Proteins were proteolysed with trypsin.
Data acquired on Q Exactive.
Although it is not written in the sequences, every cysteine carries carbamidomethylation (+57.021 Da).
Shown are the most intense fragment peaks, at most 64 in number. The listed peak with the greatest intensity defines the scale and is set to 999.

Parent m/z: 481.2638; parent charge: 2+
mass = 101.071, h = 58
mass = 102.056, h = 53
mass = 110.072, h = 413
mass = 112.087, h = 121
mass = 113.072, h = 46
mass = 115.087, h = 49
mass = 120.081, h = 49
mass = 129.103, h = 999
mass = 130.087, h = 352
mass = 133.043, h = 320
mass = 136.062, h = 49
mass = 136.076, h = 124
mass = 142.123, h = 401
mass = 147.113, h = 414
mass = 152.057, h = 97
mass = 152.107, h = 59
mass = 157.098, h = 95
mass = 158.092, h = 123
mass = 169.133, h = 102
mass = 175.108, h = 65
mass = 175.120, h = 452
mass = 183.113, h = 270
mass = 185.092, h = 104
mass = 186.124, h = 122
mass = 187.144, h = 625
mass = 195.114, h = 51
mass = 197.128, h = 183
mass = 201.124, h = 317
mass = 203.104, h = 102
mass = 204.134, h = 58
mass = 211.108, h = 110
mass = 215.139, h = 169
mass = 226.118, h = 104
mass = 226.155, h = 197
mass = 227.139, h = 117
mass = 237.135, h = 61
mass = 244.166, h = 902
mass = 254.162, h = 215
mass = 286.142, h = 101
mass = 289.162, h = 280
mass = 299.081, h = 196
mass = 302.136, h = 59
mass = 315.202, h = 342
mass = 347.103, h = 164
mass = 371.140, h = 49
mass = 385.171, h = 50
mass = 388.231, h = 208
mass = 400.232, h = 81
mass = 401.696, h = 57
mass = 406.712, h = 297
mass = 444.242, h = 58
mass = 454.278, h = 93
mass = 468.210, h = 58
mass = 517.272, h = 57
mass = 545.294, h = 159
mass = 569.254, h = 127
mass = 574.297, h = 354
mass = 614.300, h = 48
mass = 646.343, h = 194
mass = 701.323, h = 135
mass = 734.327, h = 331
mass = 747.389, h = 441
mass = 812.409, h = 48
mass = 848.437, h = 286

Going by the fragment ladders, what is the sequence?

The neutral mass calculated from the precursor m/z 481.2638 and charge 2+ is 960.513 Da.

y ladder (C-terminus first), start = water + proton (19.018):
y1 147.113: +128.095 = K
y2 244.166: +97.053 = P
y3 315.202: +71.036 = A
y4 444.242: +129.040 = E
y5 545.294: +101.052 = T
y6 646.343: +101.049 = T
y7 747.389: +101.046 = T
y8 848.437: +101.048 = T
Delta (MH+ - last y): 113.08 = L/I

The peptide that matches is ITTTTEAPK, with a calculated mass of 960.513 Da. Telling L from I takes more than these masses.

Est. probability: 99%
Fragment assignments:
129.10: y1-H2O
244.17: y2
187.14: a2
747.39: y7
147.11: y1
130.09: y1-NH3
315.20: y3
848.44: y8
226.16: y2-H2O
646.34: y6
197.13: b2-H2O
215.14: b2
545.29: y5
227.14: y2-NH3
302.14: int TEA
444.24: y4
102.06: Imm-E